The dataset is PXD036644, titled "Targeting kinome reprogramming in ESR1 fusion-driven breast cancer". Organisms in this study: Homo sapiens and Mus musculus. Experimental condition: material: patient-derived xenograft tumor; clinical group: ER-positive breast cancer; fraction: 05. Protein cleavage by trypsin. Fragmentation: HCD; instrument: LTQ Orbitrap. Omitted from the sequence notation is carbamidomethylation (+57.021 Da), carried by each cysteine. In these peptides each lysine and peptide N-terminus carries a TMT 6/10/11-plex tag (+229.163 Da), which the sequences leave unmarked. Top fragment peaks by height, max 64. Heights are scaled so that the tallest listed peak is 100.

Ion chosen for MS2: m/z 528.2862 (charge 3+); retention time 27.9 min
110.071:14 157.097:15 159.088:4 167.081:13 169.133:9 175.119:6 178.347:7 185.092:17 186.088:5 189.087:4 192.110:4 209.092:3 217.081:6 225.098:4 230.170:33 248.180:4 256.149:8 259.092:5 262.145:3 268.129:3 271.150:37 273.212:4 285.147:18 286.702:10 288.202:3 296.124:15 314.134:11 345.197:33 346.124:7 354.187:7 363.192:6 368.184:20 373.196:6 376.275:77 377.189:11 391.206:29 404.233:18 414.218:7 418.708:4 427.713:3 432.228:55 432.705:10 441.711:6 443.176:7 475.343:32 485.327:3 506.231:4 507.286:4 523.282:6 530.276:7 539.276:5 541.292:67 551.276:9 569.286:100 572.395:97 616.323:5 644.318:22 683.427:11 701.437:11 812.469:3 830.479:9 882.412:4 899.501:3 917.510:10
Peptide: DSHPSEEPVK - 99%
Modified residues: only the fixed ones | Error: -2.3 ppm | Cleavages seen: 9 of 9
Interpreted peaks: 110.071 [imm(H)]; 157.097 [internal PS-CO]; 167.081 [internal PS-H2O]; 185.092 [internal PS]; 189.087 [internal SE-CO]; 217.081 [internal SE]; 225.098 [internal SH]; 230.170 [cleaved tag]; 259.092 [internal EE]; 285.147 [b3^2]; 286.702 [y3^2]; 296.124 [internal PSE-H2O]; 314.134 [internal PSE]; 345.197 [b1]; 346.124 [internal SEE]; 368.184 [b5-H2O^2]; 376.275 [y1]; 377.189 [b5^2]; 404.233 [a2]; 414.218 [b2-H2O]; 432.228 [b2]; 432.705 [b6-H2O^2]; 441.711 [b6^2]; 443.176 [internal PSEE]; 475.343 [y2]; 506.231 [b7^2]; 541.292 [a3]; 551.276 [b3-H2O]; 569.286 [b3]; 572.395 [y3]; 683.427 [y4-H2O]; 701.437 [y4]; 812.469 [y5-H2O]; 830.479 [y5]; 882.412 [b6]; 899.501 [y6-H2O]; 917.510 [y6]